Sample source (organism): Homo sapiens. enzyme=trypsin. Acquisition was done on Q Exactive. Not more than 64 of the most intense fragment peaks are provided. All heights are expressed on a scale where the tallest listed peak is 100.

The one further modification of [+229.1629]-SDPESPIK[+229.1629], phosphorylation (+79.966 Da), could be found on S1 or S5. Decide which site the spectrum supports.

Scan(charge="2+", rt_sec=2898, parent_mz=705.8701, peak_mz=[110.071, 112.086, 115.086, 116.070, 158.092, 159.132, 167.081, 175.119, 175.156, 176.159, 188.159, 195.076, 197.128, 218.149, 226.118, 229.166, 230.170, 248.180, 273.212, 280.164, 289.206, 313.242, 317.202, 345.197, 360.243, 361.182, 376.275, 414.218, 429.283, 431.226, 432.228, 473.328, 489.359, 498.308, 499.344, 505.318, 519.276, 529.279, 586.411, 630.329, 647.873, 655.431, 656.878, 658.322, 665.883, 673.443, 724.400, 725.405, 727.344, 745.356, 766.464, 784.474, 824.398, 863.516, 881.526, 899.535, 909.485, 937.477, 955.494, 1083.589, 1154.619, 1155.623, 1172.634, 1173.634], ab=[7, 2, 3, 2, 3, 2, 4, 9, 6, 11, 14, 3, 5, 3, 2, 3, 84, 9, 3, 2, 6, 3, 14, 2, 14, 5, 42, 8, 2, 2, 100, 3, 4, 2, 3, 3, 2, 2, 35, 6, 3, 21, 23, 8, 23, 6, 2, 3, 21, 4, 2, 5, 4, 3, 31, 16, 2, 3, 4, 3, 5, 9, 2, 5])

Judged by b1 at 317.202, b2 at 432.228 and b4 at 658.322, the fit is to S5 and not to S1. The peptide is [+229.1629]-SDPES[+79.9663]PIK[+229.1629], with the modification on S5.

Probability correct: 99%
Peak labels: 376.275 is y1 | 489.359 is y2 | 586.411 is y3 | 317.202 is b1 | 432.228 is b2 | 529.279 is b3 | 658.322 is b4 | 655.431 is y4-H3PO4 | 784.474 is y5-H3PO4 | 881.526 is y6-H3PO4 | 414.218 is b2-H2O | 727.344 is b5-H3PO4 | 824.398 is b6-H3PO4 | 937.477 is b7-H3PO4 | 289.206 is a1 | 630.329 is a4 | 656.878 is precursor-H3PO4++ | 230.170 is tag ion